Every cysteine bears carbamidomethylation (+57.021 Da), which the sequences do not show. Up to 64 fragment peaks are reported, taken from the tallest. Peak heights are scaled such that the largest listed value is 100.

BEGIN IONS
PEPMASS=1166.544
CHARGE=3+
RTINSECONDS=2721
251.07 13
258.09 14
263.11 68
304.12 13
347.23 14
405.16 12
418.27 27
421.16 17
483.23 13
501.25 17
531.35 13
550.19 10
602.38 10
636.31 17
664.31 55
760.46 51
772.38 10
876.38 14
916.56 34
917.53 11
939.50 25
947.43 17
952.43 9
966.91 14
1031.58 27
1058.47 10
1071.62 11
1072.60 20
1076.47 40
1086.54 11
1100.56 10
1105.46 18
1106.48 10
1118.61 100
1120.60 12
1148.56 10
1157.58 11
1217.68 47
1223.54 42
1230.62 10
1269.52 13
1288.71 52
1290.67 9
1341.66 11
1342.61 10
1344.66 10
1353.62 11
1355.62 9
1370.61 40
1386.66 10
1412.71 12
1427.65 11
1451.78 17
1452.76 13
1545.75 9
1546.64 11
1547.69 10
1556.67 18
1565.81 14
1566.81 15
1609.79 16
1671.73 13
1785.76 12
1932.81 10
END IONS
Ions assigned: y12 = 1118.61 | b5 = 664.31 | y14 = 1288.71 | y8 = 760.46 | y13 = 1217.68 | b10 = 1223.54 | b9 = 1076.47 | b11 = 1370.61 | y10 = 916.56 | y4 = 418.27 | y11 = 1031.58 | b13 = 1556.67 | b18(2+) = 1105.46 | b4 = 501.25 | y15 = 1451.78 | a5 = 636.31 | b8 = 947.43 | y16 isotope = 1566.81 | b7 = 876.38 | y16 = 1565.81 | y3 = 347.23 | b16(2+) = 966.91 | y5 = 531.35 | b14 = 1671.73 | b4-H2O = 483.23 | b15 = 1785.76 | b12 = 1427.65 | b16 = 1932.81 | y6 = 602.38 | a11 = 1342.61 | b9-H2O = 1058.47
Proposed peptides:
#1 HVTYYPDAEFFGEDNFNYAVSDGVGTAIATVK	0.99
Calculated mass: 3496.6099 Da
Cleavages seen: 23 of 31
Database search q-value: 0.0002
Neutral mass: 3496.610 Da

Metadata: Sample origin: Pocillopora acuta. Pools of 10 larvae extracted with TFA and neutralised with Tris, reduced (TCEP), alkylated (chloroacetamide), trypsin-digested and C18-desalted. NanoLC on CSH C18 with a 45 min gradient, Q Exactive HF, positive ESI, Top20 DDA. Recorded for this sample: material: whole larvae (pool of 10); time: planula larva. Protease used: trypsin. Recorded with HCD fragmentation (instrument: Q Exactive HF).